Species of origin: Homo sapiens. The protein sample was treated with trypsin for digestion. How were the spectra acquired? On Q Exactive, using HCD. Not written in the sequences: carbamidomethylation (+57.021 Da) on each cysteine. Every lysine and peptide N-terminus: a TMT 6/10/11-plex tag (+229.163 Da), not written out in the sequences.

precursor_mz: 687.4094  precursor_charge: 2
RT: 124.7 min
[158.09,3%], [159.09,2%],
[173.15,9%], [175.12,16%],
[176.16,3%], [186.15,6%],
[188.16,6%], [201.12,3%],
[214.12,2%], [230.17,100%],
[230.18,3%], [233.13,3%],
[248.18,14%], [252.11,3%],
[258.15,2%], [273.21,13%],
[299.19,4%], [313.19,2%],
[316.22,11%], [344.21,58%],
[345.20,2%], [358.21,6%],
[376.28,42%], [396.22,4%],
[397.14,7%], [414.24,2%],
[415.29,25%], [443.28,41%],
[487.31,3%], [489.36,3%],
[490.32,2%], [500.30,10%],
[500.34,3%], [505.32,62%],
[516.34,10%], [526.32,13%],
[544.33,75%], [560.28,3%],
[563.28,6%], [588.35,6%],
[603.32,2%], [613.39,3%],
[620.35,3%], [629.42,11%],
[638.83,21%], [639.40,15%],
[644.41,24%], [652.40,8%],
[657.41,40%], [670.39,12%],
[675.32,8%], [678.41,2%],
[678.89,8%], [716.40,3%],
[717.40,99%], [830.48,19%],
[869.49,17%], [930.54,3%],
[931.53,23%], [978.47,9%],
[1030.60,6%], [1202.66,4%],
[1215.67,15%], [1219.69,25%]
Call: NVTLPDEK
Probability: 90%
Not ruled out: none in contention
Modified residues: only the fixed ones
Precursor error: +5.4 ppm
Share of listed intensity explained: 71%
Bond coverage: 7 of 7
From protein: ATP-dependent RNA helicase DDX1 (DDX1, Q92499)
Location: 589-596
Protein's organism: Homo sapiens
Ion assignments:
201.12: internal-VT
230.17: intact tag
316.22: a1
344.21: b1
376.28: y1
415.29: a2
443.28: b2
487.31: y2-H2O
505.32: y2
516.34: a3
526.32: b3-H2O
544.33: b3
603.32: y3-NH3
620.35: y3
629.42: a4
639.40: b4-H2O
657.41: b4
678.41: parent-H2O²⁺
678.89: parent-NH3²⁺
717.40: y4
830.48: y5
869.49: b6
931.53: y6
1030.60: y7